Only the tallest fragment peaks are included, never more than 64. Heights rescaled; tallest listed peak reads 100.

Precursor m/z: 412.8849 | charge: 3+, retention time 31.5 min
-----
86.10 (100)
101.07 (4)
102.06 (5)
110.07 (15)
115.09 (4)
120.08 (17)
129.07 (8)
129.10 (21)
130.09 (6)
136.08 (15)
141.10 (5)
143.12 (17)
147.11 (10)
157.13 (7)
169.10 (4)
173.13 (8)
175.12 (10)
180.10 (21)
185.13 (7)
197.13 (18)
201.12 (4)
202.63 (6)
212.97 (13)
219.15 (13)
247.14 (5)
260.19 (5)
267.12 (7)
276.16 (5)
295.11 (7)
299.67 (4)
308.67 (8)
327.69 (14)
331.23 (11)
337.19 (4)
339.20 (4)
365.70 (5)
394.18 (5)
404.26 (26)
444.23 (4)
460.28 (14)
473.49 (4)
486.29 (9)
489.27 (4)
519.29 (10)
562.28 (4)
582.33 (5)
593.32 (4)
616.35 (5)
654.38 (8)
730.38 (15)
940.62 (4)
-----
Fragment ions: y1 at 147.11; y3 at 404.26; y3(2+) at 202.63; y4 at 519.29; y5 at 616.35; y5(2+) at 308.67; y6(2+) at 337.19; y7 at 730.38; y7(2+) at 365.70; y10(2+) at 562.28; y1-H2O at 129.10; y1-NH3 at 130.09; y5-H2O(2+) at 299.67; b2-CH4SO at 197.13; int FV-CO at 219.15; int FV at 247.14; int M[Oxidation]F-CO at 267.12; int M[Oxidation]F at 295.11; int M[Oxidation]FV at 394.18; L/I immonium at 86.10; F immonium at 120.08
Sequence: IM[Oxidation]FVGGPN[Deamidated]TRK [0.99]
PTMs: oxidation on M2 and deamidation on N8; Intensity explained: 55%; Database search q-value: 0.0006; From protein: 3-hydroxyanthranilate 3,4-dioxygenase (HAAO, Q0VCA8); Protein's organism: Bos taurus; Observed mass: 1235.633 Da

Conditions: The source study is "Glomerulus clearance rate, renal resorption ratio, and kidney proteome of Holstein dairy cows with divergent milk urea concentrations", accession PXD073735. Derived from Bos taurus. Experimental condition: strain: German Holstein; material: kidney cortex and medulla; medium: total mixed ration, 15% crude protein. Protein cleavage by trypsin. Instrument: Q Exactive HF.